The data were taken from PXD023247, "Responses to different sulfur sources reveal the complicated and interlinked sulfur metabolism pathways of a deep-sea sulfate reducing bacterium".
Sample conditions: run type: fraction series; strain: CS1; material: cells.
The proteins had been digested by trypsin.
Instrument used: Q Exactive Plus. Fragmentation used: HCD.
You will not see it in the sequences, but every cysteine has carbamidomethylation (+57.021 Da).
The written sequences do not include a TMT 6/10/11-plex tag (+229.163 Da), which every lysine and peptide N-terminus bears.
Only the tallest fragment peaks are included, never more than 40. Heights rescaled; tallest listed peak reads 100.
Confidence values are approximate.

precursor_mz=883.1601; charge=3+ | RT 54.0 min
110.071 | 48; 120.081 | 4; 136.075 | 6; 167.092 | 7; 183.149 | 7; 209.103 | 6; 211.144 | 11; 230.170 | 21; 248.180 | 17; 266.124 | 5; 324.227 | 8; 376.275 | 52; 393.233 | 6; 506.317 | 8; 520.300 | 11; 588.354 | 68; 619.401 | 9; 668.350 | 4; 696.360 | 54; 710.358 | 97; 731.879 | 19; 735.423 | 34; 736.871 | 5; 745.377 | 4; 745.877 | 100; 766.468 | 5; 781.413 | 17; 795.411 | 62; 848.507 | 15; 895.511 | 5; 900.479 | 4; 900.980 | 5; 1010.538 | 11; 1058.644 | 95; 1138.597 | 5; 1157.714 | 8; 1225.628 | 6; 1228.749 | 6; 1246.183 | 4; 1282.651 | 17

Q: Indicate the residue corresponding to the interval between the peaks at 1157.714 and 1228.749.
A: Delta = 71.035; match: alanine (A) (residue mass 71.037).

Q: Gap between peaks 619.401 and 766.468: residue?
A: Subtraction gives 147.067, which matches the residue mass of phenylalanine (F) (147.068).

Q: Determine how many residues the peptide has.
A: The peptide is 19 residues long.

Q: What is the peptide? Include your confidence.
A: YIIFEDQSGHAVPIIFPDK (prob. 99%)

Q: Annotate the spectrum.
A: 110.071 Imm-H, 120.081 Imm-F, 136.075 Imm-Y, 183.149 PI-CO internal, 209.103 HA internal, 211.144 PI internal, 230.170 tag ion, 266.124 GHA internal, 324.227 PII internal, 376.275 y1, 393.233 b1, 506.317 b2, 588.354 y3, 619.401 b3, 710.358 b10++, 735.423 y4, 736.871 b11-H2O++, 745.877 b11++, 766.468 b4, 795.411 b12++, 848.507 y5, 895.511 b5, 900.479 b14++, 900.980 b14++ 13C, 1010.538 b6, 1058.644 y7, 1138.597 b7, 1157.714 y8, 1225.628 b8, 1228.749 y9, 1282.651 b9

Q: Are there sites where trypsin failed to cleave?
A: Zero.

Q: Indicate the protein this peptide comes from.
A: Uncharacterized protein (E8L03_10370, A0ABX6NFD8), residues 3 to 21; number of other genes with the same peptide: 1.

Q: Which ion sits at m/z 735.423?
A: The identity of the m/z 735.423 peak is y4: the last 4 residues (FPDK), charge 1+.